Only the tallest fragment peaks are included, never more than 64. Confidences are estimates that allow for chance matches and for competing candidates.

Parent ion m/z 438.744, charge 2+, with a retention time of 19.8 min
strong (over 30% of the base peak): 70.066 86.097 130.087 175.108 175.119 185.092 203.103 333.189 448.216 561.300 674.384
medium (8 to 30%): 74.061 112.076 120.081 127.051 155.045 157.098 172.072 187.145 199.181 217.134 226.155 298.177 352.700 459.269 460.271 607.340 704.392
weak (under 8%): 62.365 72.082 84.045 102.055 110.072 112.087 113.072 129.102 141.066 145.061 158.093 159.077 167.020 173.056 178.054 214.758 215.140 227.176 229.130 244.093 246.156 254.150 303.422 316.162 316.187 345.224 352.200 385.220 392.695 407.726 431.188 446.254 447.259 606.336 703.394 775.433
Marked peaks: 175.119 [y1]; 246.156 [y2]; 333.189 [y3]; 448.216 [y4]; 561.300 [y5]; 674.384 [y6]; 775.433 [y7]; 203.103 [b2]; 316.187 [b3]; 158.093 [y1-NH3]; 229.130 [y2-NH3]; 316.162 [y3-NH3]; 431.188 [y4-NH3]; 185.092 [b2-H2O]; 298.177 [b3-H2O]; 74.061 [a1]; 175.108 [a2]; 141.066 [internal-SA-H2O]; 159.077 [internal-SA]; 187.145 [internal-TL-CO]; 199.181 [internal-LL-CO]; 215.140 [internal-TL]; 227.176 [internal-LL]; 86.097 [imm. L/I]; 112.087 [imm. R-NH3]
Assignment: TTLLDSAR (confidence 0.99)
Explained intensity: 62%; Species: Candidatus Nitrospira

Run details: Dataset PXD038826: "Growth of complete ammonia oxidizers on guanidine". The material is from Candidatus Nitrospira inopinata. Proteomics of the comammox bacterium Nitrospira inopinata grown on guanidine or ammonium as sole substrate. The design compares protein expression between the two substrate treatments, with replicate cultures. The proteins underwent trypsin digestion. Mass spectrometer Q Exactive HF, fragmentation HCD.